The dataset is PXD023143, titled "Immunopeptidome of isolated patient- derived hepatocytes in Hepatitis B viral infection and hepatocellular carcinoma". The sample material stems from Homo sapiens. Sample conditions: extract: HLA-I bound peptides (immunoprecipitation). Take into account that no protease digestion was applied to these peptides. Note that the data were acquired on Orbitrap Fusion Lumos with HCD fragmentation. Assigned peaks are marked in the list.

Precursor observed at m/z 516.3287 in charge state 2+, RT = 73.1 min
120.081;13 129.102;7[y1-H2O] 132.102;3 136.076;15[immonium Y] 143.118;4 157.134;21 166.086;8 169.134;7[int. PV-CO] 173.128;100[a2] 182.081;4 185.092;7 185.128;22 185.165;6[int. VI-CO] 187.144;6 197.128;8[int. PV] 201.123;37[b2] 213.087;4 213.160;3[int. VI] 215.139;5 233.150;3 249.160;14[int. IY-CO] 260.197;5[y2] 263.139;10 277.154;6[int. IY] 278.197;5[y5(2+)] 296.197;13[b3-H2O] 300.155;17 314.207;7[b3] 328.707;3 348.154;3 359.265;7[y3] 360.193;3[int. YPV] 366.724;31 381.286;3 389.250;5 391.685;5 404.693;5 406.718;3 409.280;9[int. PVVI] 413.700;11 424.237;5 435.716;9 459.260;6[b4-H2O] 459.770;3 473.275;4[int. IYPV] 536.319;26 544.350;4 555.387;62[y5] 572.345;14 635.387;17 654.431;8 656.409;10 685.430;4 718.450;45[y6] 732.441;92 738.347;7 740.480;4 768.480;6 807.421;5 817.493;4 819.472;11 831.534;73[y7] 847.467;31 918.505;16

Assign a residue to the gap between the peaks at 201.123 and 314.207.
Gap of 113.084 observed, consistent with residue mass 113.084 for leucine or isoleucine (L/I).

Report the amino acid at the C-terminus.
K, lysine.

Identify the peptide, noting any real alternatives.
SIIYPVVIK (prob. 99%)
Looks chimeric with: LADPVFRTL, 2+, precursor 516.30. Ions: y1 132.102, b2 185.128, y2 233.150, b3 300.155, y3 389.250, y4 536.319, y5 635.387, y6 732.441, y7 847.467, y8 918.505